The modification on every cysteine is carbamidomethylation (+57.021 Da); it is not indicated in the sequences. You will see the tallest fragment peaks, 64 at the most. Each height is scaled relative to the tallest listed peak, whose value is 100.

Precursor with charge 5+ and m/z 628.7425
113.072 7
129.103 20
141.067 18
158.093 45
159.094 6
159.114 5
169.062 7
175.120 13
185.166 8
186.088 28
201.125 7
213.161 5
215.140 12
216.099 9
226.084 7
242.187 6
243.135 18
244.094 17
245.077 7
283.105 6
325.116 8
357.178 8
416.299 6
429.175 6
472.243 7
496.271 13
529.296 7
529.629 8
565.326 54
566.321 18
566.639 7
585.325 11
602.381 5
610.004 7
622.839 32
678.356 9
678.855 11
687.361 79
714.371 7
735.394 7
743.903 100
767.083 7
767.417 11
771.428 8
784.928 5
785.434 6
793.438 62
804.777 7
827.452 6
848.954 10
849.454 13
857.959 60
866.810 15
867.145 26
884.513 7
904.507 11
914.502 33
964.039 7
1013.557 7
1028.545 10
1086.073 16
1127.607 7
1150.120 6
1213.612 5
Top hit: NANELSVLKDEVLEVLEDGRQWWKLR
Probability correct: 0.99
Molecular formula: C140H223N39O43; Monoisotopic mass: 3138.6462 Da; Error: +9.5 ppm; Intensity explained: 86%; Backbone bonds with an ion: 17 of 25; Source protein: Epidermal growth factor receptor kinase substrate 8-like protein 2 (EPS8L2, Q9H6S3); Position in protein: 507-532; Taxon: Homo sapiens; Observed mass: 3138.676 Da
Annotated peaks: y(1) (175.120); y(3) (416.299); y(4) (602.381); y(8)++ (565.326); y(9)++ (622.839); y(10)++ (687.361); y(11)++ (743.903); y(11)+++ (496.271); y(12)++ (793.438); y(12)+++ (529.296); y(13)++ (857.959); y(14)++ (914.502); y(14)+++ (610.004); y(15)++ (964.039); y(17)++ (1086.073); y(18)++ (1150.120); y(18)+++ (767.083); y(19)+++ (804.777); y(21)+++ (866.810); y(22)+++ (904.507); b(2) (186.088); b(4) (429.175); b(11) (1213.612); y(5)-NH3 (771.428); y(10)-H2O++ (678.356); y(11)-NH3++ (735.394); y(12)-NH3++ (784.928); y(13)-H2O++ (848.954); y(13)-NH3++ (849.454); b(2)-NH3 (169.062); b(3)-NH3 (283.105); a(2) (158.093); internal-VL-CO (185.166); internal-LS (201.125); internal-VL (213.161); internal-EL-CO (215.140); internal-NE-CO (216.099); internal-NE-H2O (226.084); internal-LK (242.187); internal-EL (243.135); internal-NE (244.094); internal-DE (245.077); internal-NEL (357.178); internal-KDEV (472.243); W immonium (159.094); y(12)+++ isotope (529.629); y(10)-H2O++ isotope (678.855); y(18)+++ isotope (767.417); y(12)-NH3++ isotope (785.434); y(21)+++ isotope (867.145)

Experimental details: Organism of origin: Homo sapiens. Proteins were digested with trypsin. The experiment used HCD for fragmentation.